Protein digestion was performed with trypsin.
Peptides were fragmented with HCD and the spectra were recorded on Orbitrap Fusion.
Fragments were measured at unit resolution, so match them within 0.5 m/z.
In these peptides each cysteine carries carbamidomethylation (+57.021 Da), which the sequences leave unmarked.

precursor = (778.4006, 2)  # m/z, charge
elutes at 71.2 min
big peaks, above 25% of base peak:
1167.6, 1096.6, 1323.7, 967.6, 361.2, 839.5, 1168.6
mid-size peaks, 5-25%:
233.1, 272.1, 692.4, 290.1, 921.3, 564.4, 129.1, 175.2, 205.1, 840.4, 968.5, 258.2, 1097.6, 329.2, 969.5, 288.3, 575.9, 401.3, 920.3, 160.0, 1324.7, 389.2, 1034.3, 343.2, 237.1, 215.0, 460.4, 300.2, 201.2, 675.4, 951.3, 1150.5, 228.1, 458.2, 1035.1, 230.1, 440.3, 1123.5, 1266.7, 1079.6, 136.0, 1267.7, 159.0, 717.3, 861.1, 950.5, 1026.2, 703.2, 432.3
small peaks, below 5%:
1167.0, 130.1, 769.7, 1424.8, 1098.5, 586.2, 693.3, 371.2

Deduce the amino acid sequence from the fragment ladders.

Charge 2+ and m/z 778.4006 put the neutral mass of the precursor at 1554.787 Da.

Take water plus a proton (19.018) as the start and read the y series from the C-terminus:
y1 175.2: +156.2 = R
y2 288.3: +113.1 = L/I
y3 401.3: +113.0 = L/I
y4 564.4: +163.1 = Y
y5 692.4: +128.0 = K/Q
y6 839.5: +147.1 = F
y7 967.6: +128.1 = K/Q
y8 1096.6: +129.0 = E
y9 1167.6: +71.0 = A
y10 1266.7: +99.1 = V
y11 1323.7: +57.0 = G
y12 1424.8: +101.1 = T
Step from the final y ion to the whole peptide (MH+): 131.0 = M

From a start of one proton (1.007), the b ions read from the N-terminal end:
b2 233.1: +232.1 = a gap that may be M + T (this step gives no order)
b3 290.1: +57.0 = G
b4 389.2: +99.1 = V
b5 460.4: +71.2 = A
b7 717.3: +256.9 = a gap that may be A + W, or C(+57.02) + P, or E + K/Q, or R + T (this step gives no order)

MTGVAEQFQYILR, calculated mass 1554.786 Da, is the peptide that was matched. These steps cannot tell L from I or K from Q.

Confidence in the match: secure, 99%
Labelled peaks: 136.0 -> imm. Y | 175.2 -> y(1) | 205.1 -> a(2) | 215.0 -> b(2)-H2O | 233.1 -> b(2) | 272.1 -> b(3)-H2O | 288.3 -> y(2) | 290.1 -> b(3) | 361.2 -> a(4) | 371.2 -> b(4)-H2O | 389.2 -> b(4) | 401.3 -> y(3) | 432.3 -> a(5) | 460.4 -> b(5) | 564.4 -> y(4) | 675.4 -> y(5)-NH3 | 692.4 -> y(5) | 693.3 -> y(5) isotope | 717.3 -> b(7) | 839.5 -> y(6) | 840.4 -> y(6) isotope | 950.5 -> y(7)-NH3 | 967.6 -> y(7) | 968.5 -> y(7) isotope | 1079.6 -> y(8)-NH3 | 1096.6 -> y(8) | 1097.6 -> y(8) isotope | 1150.5 -> y(9)-NH3 | 1167.6 -> y(9) | 1168.6 -> y(9) isotope | 1266.7 -> y(10) | 1267.7 -> y(10) isotope | 1323.7 -> y(11) | 1324.7 -> y(11) isotope | 1424.8 -> y(12)